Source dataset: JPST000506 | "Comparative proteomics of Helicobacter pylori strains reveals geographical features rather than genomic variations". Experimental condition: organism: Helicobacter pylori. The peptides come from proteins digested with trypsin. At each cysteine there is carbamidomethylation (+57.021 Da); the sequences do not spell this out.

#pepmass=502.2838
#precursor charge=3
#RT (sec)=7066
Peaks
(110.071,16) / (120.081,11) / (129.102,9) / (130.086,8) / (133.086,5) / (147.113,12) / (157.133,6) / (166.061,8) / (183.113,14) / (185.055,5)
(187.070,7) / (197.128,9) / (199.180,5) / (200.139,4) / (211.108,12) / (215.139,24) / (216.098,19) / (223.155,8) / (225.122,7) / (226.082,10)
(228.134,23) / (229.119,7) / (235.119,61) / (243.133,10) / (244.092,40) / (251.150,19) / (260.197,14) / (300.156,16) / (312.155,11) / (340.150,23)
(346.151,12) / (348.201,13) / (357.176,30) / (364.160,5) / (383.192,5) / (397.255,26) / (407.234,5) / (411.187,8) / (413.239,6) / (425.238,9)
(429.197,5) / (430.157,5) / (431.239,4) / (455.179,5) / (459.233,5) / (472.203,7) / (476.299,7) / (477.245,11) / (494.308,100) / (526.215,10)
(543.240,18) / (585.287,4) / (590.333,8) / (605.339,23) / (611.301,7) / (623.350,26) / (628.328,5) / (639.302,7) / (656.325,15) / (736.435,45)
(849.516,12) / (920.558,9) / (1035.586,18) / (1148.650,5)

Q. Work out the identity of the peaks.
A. 147.113 y1 +K; 260.197 y2 +L; 397.255 y3 +H; 494.308 y4 +P; 623.350 y5 +E; 736.435 y6 +I; 849.516 y7 +L; 920.558 y8 +A; 1035.586 y9 +D; 228.134 b2 +IN; 357.176 b3 +E; 585.287 b5 +ID; 656.325 b6 +A; 129.102 y1-H2O; 130.086 y1-NH3; 476.299 y4-H2O; 605.339 y5-H2O; 211.108 b2-NH3; 340.150 b3-NH3; 639.302 b6-NH3; 200.139 a2; 628.328 a6; 187.070 int DA; 215.139 int EI-CO; 216.098 int NE-CO; 223.155 int HL-CO; 225.122 int EI-H2O; 226.082 int NE-H2O; 229.119 int ID; 235.119 int PH; 243.133 int EI; 244.092 int NE; 251.150 int HL; 300.156 int IDA; 346.151 int EPH-H2O; 348.201 int PHL; 364.160 int EPH; 413.239 int IDAL; 429.197 int EIDA; 472.203 int NEID; 477.245 int IEPH; 110.071 Imm-H

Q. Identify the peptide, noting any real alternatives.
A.
1. INEIDALIEPHLK 0.99